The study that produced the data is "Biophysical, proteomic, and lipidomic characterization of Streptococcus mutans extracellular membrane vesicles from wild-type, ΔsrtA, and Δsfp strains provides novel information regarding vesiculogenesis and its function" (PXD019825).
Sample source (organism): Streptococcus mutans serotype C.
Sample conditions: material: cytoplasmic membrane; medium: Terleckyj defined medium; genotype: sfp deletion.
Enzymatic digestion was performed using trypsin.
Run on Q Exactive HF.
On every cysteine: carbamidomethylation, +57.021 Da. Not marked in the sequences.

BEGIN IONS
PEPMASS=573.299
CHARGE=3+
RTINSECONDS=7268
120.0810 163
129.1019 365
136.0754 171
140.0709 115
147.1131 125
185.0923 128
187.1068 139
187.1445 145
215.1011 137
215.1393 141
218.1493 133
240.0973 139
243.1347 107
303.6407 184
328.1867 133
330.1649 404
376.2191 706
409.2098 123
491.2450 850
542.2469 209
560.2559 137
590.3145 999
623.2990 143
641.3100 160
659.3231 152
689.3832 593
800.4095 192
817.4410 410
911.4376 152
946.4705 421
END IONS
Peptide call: ETTLDVIEQVVDGTAK
Confidence in the match: almost certain, 99%
Monoisotopic mass: 1716.8782 Da
Matched intensity: 78%
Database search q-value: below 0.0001
Protein's organism: Streptococcus mutans
Measured neutral mass: 1716.875 Da
Residues whose order the peaks leave open: E1-D5, I7-E8, G13-T14
Matched peaks: 590.31 -> y6, 491.25 -> y5, 376.22 -> y4, 689.38 -> y7, 817.44 -> y8, 330.16 -> internal TLD, 129.10 -> y1-H2O, 542.25 -> b5-H2O, 800.41 -> y8-NH3, 641.31 -> b6-H2O, 659.32 -> b6, 187.14 -> internal TL-CO, 215.14 -> internal TL, 187.11 -> internal DV-CO, 560.26 -> b5, 215.10 -> internal DV, 218.15 -> y2, 328.19 -> internal LDV, 147.11 -> y1, 243.13 -> internal IE